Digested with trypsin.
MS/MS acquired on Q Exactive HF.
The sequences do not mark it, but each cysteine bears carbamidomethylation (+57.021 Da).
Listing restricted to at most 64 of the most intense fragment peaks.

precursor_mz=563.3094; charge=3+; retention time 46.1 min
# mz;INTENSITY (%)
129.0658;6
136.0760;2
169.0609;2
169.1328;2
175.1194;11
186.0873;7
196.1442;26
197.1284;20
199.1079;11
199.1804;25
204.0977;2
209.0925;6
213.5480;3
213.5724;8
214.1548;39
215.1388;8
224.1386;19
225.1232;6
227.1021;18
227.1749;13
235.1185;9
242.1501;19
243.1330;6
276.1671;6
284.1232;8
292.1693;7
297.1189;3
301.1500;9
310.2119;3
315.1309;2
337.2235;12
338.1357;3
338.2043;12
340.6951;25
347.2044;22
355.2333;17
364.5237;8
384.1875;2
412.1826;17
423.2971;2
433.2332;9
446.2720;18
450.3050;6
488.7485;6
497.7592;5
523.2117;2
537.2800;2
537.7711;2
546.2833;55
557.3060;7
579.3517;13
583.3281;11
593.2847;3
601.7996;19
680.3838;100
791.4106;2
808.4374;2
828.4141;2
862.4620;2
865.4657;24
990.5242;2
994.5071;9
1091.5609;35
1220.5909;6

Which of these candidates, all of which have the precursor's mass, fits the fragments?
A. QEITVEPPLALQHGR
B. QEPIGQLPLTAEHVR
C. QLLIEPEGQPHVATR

The answer is C.

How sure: 99%
Labelled peaks:
| m/z | ion |
|---|---|
| 175.1194 | y1 |
| 186.0873 | int GQ |
| 199.1079 | int EP-CO |
| 199.1804 | int LL-CO |
| 209.0925 | int EP-H2O |
| 214.1548 | a2 |
| 215.1388 | int IE-CO |
| 224.1386 | b2-H2O |
| 225.1232 | b2-NH3 |
| 227.1021 | int EP |
| 227.1749 | int LL |
| 235.1185 | int PH |
| 242.1501 | b2 |
| 243.1330 | int IE |
| 276.1671 | y2 |
| 284.1232 | int PEG |
| 292.1693 | y5++ |
| 297.1189 | int EGQ-H2O |
| 315.1309 | int EGQ |
| 337.2235 | b3-H2O |
| 338.2043 | b3-NH3 |
| 340.6951 | y6++ |
| 347.2044 | y3 |
| 355.2333 | b3 |
| 412.1826 | int PEGQ |
| 433.2332 | y8++ |
| 446.2720 | y4 |
| 450.3050 | b4-H2O |
| 488.7485 | y9-H2O++ |
| 497.7592 | y9++ |
| 537.2800 | y10-H2O++ |
| 537.7711 | y10-NH3++ |
| 546.2833 | y10++ |
| 557.3060 | prec-H2O+++ |
| 579.3517 | b5-H2O |
| 583.3281 | y5 |
| 601.7996 | y11-H2O++ |
| 680.3838 | y6 |
| 791.4106 | y7-NH3 |
| 808.4374 | y7 |
| 862.4620 | b8-H2O |
| 865.4657 | y8 |
| 990.5242 | b9-H2O |
| 994.5071 | y9 |
| 1091.5609 | y10 |
| 1220.5909 | y11 |